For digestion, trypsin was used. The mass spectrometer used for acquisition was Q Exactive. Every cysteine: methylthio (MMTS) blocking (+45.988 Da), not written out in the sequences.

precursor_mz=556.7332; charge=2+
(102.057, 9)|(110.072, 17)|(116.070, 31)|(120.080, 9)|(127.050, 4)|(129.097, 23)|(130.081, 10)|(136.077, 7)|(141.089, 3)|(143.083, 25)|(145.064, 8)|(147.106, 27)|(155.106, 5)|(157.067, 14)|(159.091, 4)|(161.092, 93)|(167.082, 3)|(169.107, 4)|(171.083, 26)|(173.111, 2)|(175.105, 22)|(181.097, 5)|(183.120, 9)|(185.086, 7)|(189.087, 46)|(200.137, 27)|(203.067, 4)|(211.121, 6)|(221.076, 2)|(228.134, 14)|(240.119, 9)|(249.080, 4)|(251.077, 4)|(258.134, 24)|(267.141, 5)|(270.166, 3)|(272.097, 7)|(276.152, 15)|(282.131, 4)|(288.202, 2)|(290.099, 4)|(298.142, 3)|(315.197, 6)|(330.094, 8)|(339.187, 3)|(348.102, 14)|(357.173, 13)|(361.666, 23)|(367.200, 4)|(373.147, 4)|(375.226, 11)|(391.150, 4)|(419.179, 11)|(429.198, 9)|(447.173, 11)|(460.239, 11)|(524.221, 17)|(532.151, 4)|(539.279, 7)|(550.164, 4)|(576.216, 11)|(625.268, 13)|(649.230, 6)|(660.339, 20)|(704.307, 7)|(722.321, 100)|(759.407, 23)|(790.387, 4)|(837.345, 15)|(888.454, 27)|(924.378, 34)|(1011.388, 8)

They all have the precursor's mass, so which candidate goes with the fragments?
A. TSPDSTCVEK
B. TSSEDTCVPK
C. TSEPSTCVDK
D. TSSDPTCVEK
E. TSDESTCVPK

D
Count of matched b and y ions: 6 for A, 4 for B, 2 for C, 11 for D and 2 for E.

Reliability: confident
Interpreted peaks:
161.092	a2
189.087	b2
276.152	y2
290.099	int(SSD)
330.094	int(PTC-H2O)
348.102	int(PTC)
361.666	y6++
375.226	y3
391.150	b4
419.179	y7++
447.173	int(PTCV)
524.221	y4
576.216	int(PTCVE)
625.268	y5
704.307	y6-H2O
722.321	y6
837.345	y7
924.378	y8